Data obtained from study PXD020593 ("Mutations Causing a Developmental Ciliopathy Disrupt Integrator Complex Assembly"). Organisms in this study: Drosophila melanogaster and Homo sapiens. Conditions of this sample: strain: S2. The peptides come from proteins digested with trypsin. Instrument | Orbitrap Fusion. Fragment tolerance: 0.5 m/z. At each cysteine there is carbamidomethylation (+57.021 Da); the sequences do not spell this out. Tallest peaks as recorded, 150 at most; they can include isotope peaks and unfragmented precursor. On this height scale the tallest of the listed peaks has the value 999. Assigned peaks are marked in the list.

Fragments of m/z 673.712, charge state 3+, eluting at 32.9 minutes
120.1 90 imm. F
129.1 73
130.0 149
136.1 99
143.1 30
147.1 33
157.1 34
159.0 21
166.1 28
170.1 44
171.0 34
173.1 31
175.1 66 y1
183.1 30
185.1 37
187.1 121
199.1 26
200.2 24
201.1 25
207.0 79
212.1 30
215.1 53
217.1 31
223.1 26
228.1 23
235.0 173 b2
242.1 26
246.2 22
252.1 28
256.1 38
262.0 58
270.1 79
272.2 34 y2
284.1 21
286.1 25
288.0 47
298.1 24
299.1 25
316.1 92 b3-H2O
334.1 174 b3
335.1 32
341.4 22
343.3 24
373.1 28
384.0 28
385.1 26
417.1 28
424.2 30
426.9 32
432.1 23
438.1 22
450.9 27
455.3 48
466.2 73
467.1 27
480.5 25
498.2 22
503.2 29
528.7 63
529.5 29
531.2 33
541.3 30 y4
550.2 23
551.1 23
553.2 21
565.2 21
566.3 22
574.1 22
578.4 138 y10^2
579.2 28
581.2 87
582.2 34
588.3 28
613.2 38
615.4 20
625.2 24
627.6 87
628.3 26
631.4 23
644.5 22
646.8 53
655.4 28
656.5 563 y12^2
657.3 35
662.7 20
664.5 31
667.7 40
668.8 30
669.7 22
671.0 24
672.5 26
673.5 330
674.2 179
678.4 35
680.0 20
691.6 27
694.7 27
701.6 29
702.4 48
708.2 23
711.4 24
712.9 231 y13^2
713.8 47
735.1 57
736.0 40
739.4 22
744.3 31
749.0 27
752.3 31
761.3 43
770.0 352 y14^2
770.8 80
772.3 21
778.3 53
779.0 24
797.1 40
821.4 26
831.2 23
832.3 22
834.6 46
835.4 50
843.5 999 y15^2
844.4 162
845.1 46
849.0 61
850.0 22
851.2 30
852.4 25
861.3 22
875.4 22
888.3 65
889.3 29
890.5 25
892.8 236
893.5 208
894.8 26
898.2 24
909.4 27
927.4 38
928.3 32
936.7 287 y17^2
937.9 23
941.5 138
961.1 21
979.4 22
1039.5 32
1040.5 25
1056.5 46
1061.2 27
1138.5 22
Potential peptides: {"M[+15.9949]SVFNLGVVFGPTLLRPR": 0.99}
Modifications: oxidation on M1 | Elemental formula: C93H151N25O23S | Calculated monoisotopic mass: 2018.1135 Da | Bond coverage: 10 of 17 | Protein match: Rho GTPase-activating protein Graf (Graf, X2JDY8)